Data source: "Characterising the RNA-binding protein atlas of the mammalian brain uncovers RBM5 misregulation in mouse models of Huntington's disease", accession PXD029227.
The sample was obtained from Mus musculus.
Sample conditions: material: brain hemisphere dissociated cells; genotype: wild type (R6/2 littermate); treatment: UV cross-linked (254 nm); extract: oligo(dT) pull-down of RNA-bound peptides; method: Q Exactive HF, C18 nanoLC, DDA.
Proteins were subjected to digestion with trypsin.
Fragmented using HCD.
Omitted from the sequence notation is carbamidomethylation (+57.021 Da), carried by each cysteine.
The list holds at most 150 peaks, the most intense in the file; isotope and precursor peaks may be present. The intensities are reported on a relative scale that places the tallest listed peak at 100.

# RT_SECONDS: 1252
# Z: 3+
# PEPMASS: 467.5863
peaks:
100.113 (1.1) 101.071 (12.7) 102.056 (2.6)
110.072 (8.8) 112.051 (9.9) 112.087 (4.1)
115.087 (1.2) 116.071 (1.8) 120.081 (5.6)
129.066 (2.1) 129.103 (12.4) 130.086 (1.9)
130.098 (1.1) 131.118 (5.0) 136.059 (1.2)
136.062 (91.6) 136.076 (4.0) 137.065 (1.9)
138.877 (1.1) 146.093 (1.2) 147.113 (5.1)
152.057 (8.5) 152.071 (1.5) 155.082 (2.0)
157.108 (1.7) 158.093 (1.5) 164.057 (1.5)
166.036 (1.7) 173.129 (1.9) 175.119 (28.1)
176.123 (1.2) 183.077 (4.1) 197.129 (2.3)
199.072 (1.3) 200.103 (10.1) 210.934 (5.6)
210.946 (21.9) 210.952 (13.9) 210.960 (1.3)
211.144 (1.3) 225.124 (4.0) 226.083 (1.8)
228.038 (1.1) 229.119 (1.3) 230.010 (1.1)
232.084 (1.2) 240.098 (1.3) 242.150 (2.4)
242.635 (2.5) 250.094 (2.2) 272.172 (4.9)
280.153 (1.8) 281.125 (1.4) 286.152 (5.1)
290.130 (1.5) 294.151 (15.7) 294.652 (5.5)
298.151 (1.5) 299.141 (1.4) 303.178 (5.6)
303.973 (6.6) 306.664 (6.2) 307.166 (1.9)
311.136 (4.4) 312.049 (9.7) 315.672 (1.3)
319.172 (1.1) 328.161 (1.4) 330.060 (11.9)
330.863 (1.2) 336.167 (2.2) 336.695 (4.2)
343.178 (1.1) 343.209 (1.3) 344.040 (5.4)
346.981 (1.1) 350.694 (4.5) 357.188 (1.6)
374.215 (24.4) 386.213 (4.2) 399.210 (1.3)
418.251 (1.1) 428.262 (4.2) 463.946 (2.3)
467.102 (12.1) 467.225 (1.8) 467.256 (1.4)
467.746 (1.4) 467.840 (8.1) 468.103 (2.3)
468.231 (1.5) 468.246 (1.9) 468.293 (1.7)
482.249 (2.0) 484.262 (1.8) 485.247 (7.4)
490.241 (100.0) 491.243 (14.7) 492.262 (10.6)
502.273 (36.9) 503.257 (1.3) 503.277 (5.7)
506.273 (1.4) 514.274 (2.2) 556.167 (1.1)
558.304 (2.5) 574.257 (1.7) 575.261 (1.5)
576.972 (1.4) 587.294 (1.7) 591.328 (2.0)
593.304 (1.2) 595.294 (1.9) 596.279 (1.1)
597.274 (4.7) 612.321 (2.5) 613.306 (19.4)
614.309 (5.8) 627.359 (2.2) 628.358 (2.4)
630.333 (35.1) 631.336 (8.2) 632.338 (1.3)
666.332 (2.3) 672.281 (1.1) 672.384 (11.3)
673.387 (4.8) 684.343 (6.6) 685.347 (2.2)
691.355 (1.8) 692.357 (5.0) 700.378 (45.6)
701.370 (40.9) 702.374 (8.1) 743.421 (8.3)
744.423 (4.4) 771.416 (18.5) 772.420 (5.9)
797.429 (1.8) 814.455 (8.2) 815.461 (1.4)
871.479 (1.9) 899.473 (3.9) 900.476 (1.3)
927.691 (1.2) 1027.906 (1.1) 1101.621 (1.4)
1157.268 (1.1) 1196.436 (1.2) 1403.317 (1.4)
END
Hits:
#1 RYP[+15.9949]GPLAQQAQR (confidence 0.50)
Neutral mass: 1399.737 Da
Ion assignments:
mz,ion
175.119,y1
303.178,y2
374.215,y3
502.273,y4
630.333,y5
315.672,y5^2
701.370,y6
814.455,y7
490.241,b4
587.294,b5
294.151,b5^2
700.378,b6
350.694,b6^2
771.416,b7
386.213,b7^2
899.473,b8
514.274,b9^2
157.108,y1-18
158.093,y1-17
286.152,y2-17
357.188,y3-17
484.262,y4-18
485.247,y4-17
613.306,y5-17
684.343,y6-17
797.429,y7-17
672.384,a6
743.421,a7
871.479,a8
155.082,int GP
200.103,int AQ
211.144,int PL
328.161,int AQQ
101.071,imm Q
112.087,imm R-17
136.076,imm Y
176.123,y1+i
294.652,b5^2+i
491.243,b4+i
503.277,y4+i
614.309,y5-17+i
631.336,y5+i
632.338,y5+2i
673.387,a6+i
685.347,y6-17+i
702.374,y6+i
744.423,a7+i
772.420,b7+i
815.461,y7+i
900.476,b8+i